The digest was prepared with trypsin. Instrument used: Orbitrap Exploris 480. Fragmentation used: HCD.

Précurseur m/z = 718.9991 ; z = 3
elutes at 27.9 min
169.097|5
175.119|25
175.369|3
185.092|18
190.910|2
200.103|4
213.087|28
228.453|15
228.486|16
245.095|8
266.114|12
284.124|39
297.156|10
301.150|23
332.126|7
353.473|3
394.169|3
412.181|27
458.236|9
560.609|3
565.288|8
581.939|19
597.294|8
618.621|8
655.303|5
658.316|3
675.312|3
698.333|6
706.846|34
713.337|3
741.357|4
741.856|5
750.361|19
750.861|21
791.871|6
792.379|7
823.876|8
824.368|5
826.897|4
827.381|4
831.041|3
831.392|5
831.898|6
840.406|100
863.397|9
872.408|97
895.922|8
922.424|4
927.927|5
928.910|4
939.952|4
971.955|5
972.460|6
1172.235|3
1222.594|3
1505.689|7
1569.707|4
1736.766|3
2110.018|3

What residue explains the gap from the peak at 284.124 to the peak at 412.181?
Between the peaks lies a gap of 128.057, matching glutamine (Q), for which the residue mass is 128.059.

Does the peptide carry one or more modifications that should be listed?
Yes, the following: oxidation on M6.

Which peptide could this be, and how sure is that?
DPAQPM[+15.9949]SPGEATQSGARPADR [99%]

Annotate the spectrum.
169.097 int. PA | 175.119 y1 | 185.092 a2 | 200.103 int. AQ | 213.087 b2 | 245.095 int. PM[+15.9949] | 266.114 b3-H2O | 284.124 b3 | 297.156 int. PAQ | 301.150 int. ATQ | 332.126 int. PM[+15.9949]S | 394.169 b4-H2O | 412.181 b4 | 458.236 y4 | 565.288 y11²⁺ | 658.316 y13²⁺ | 698.333 y14-NH3²⁺ | 706.846 y14²⁺ | 741.357 y15-H2O²⁺ | 741.856 y15-NH3²⁺ | 750.361 y15²⁺ | 750.861 y15²⁺ M+1 | 823.876 y16²⁺ | 840.406 y17-CH4SO²⁺ | 863.397 y17-H2O²⁺ | 872.408 y17²⁺ | 927.927 y18-NH3²⁺ | 939.952 y19-CH4SO²⁺ | 971.955 y19²⁺ | 972.460 y19²⁺ M+1

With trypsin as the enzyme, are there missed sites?
The peptide contains none.

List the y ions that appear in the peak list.
y1, y4, y11, y13, y14, y15, y16, y17 and y19.